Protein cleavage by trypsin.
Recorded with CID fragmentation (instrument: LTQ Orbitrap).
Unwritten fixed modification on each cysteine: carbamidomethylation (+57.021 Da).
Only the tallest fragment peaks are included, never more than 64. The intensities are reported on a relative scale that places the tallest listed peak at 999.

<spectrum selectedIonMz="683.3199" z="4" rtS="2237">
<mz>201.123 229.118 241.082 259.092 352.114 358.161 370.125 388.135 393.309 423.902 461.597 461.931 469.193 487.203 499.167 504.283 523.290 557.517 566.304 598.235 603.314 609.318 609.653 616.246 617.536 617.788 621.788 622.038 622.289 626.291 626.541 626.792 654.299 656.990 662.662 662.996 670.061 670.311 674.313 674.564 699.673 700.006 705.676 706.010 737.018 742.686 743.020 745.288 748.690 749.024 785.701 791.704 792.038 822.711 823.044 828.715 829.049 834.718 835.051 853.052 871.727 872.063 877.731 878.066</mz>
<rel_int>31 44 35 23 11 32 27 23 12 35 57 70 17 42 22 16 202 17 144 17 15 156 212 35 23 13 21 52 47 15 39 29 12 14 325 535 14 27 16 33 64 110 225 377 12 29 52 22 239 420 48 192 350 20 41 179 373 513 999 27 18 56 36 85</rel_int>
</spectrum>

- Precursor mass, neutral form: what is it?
  With 1.00728 as the proton mass, (m/z − 1.00728) × 4 = 2729.250 Da.

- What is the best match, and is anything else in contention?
  - VEEEEECEEGQIPRPRPQHPER, probability 99%

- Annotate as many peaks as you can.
  201.12 (a(2)), 229.12 (b(2)), 358.16 (b(3)), 370.13 (internal-EEE-H2O), 388.14 (internal-EEE), 423.90 (y(10)+++), 461.60 (y(11)+++), 461.93 (y(11)+++ isotope), 469.19 (b(4)-H2O), 487.20 (b(4)), 504.28 (y(12)+++), 523.29 (y(13)+++), 566.30 (y(14)+++), 598.24 (b(5)-H2O), 609.32 (y(15)+++), 609.65 (y(15)+++ isotope), 616.25 (b(5)), 626.29 (y(20)++++), 626.54 (y(20)++++ isotope), 626.79 (y(20)++++ 2nd isotope), 662.66 (y(16)+++), 663.00 (y(16)+++ isotope), 705.68 (y(17)+++), 706.01 (y(17)+++ isotope), 745.29 (b(6)), 748.69 (y(18)+++), 749.02 (y(18)+++ isotope), 791.70 (y(19)+++), 792.04 (y(19)+++ isotope), 834.72 (y(20)+++), 835.05 (y(20)+++ isotope), 877.73 (y(21)+++), 878.07 (y(21)+++ isotope)